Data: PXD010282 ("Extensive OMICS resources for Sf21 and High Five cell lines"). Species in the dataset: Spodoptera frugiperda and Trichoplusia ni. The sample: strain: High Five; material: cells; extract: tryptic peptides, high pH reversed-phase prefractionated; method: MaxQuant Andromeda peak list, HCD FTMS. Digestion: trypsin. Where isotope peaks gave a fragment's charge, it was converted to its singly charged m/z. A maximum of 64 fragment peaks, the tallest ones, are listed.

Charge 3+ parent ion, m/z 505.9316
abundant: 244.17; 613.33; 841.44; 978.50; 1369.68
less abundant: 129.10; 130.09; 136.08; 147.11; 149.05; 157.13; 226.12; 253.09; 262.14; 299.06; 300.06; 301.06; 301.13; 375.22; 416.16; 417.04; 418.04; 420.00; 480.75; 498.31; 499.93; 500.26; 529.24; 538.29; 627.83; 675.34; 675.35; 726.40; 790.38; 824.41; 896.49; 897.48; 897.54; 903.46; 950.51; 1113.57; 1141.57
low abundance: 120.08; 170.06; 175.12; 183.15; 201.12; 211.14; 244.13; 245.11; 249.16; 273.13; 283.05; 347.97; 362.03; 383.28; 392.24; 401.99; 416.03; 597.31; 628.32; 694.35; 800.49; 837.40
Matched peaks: 147.11 y(1) +K | 262.14 y(2) +D | 375.22 y(3) +I | 538.29 y(4) +Y | 675.35 y(5) +H | 790.38 y(6) +D | 903.46 y(7) +L | 383.28 b(3) +RII | 498.31 b(4) +D | 613.33 b(5) +D | 841.44 b(7) +LD | 978.50 b(8) +H | 1141.57 b(9) +Y | 627.83 b(10)^2 +I | 1369.68 b(11) +D | 129.10 y(1)-H2O | 130.09 y(1)-NH3 | 245.11 y(2)-NH3 | 824.41 b(7)-NH3 | 480.75 b(8)-H2O^2 | 950.51 a(8) | 1113.57 a(9) | 499.93 p-H2O^3 | 500.26 p-NH3^3 | 253.09 DH internal | 273.13 HY-CO internal | 301.13 HY internal | 416.16 DHY internal | 529.24 LDHY internal | 136.08 imm Y
Rank 1: RIIDDLDHYIDK 0.99
Mods: none; Chemical formula: C67H106N18O22; Calculated monoisotopic mass: 1514.7729 Da; Precursor error: +0.0 ppm; Share of listed intensity explained: 73%; Bond coverage: 9 of 11; From protein: procollagen-proline 4-dioxygenase (LOC113497383, A0A7E5VX81); Residues: 43-54; Organism: Trichoplusia ni; Measured neutral mass: 1514.773 Da; Order taken from the database: R1-I3